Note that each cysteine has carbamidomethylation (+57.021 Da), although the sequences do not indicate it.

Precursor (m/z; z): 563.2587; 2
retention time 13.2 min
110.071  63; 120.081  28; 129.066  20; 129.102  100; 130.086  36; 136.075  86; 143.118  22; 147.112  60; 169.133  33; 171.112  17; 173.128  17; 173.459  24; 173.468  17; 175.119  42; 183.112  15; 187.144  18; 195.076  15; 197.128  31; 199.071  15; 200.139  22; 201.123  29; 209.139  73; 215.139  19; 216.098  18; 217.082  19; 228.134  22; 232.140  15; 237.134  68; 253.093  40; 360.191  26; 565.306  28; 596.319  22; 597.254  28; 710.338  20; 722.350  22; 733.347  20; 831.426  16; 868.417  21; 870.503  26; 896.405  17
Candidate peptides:
#1 AGTDAITDSM[Oxidation]K (0.90)
Theoretical neutral mass: 1124.5020 Da | Error: +0.8 ppm | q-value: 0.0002 | Order not shown by the fragments: A1-G2, D4-A5, T7-M10
Fragment matches: 129.07 is b2; 129.10 is y1-H2O; 130.09 is y1-NH3; 147.11 is y1; 597.25 is y5; 710.34 is y6; 896.41 is y8

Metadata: The enzyme used for digestion was trypsin. The fragmentation method was HCD, and the measurements were made on Orbitrap Fusion.